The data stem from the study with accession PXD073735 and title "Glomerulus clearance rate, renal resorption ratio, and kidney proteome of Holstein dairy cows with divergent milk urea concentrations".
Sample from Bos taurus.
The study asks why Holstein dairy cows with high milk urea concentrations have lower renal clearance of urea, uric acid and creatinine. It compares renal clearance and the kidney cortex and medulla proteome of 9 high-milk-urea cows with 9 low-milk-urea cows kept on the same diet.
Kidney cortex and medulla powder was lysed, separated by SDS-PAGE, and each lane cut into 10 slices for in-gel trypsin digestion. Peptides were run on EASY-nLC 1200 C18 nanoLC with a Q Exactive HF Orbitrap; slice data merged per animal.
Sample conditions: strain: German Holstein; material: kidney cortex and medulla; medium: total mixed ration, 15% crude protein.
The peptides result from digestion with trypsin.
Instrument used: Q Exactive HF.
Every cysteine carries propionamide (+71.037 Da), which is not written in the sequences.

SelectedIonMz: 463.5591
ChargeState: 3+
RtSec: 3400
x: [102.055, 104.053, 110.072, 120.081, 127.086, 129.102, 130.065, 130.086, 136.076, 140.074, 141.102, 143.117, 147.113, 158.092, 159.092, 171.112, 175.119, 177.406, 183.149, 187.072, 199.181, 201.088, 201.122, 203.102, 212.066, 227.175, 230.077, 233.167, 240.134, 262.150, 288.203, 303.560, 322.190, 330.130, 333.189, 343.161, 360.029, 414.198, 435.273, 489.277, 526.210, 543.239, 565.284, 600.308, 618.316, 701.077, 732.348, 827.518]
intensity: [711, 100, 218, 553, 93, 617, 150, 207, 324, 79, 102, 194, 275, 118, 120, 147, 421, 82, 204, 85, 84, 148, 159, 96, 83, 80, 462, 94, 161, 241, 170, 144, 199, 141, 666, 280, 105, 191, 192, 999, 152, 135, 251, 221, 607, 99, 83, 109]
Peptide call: DNLAEEVEGVASR (0.99)
Modified residues: none; Calculated monoisotopic mass: 1387.6579 Da; Error: -1.8 ppm; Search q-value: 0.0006; Protein: Nestin (NES, A0AAA9SDR8); Residues: 82-94; Taxon: Bos taurus; Measured neutral mass: 1387.655 Da
Peak labels: 175.12 -> y1, 262.15 -> y2, 333.19 -> y3, 489.28 -> y5, 618.32 -> y6, 230.08 -> b2, 343.16 -> b3, 414.20 -> b4, 543.24 -> b5, 158.09 -> y1-NH3, 600.31 -> y6-H2O, 212.07 -> b2-H2O, 526.21 -> b5-NH3, 143.12 -> int. VA-CO, 171.11 -> int. VA, 187.07 -> int. EG, 201.09 -> int. AE, 330.13 -> int. AEE, 102.06 -> immonium E